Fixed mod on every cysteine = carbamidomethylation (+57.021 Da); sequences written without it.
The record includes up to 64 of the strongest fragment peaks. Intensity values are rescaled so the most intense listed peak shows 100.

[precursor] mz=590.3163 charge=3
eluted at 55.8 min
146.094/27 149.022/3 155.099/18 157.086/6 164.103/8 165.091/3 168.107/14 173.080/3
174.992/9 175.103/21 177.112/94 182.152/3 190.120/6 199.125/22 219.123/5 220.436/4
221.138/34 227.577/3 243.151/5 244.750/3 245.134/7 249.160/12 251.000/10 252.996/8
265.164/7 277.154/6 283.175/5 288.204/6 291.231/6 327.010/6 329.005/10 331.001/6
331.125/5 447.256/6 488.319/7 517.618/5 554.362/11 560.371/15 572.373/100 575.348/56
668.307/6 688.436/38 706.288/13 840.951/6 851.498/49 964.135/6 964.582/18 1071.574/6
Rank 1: TNDMMLVIYLSSLIR
Estimated confidence: very strong, 99%
Competing matches: none
PTMs: none | Elemental formula: C78H133N19O23S2 | Backbone bonds with an ion: 8 of 14 | Precursor neutral mass: 1767.927 Da | Residues whose order the peaks leave open: T1-D3, M4-L6, S12-L13, I14-R15
Marked peaks: 288.204 = y2, 488.319 = y4, 575.348 = y5, 688.436 = y6, 851.498 = y7, 964.582 = y8, 331.125 = b3, 706.288 = b6

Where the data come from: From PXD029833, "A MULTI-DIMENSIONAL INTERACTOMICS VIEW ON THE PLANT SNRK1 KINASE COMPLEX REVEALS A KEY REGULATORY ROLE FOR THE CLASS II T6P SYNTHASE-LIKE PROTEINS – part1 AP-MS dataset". The sample is from Arabidopsis thaliana. The digest was prepared with trypsin.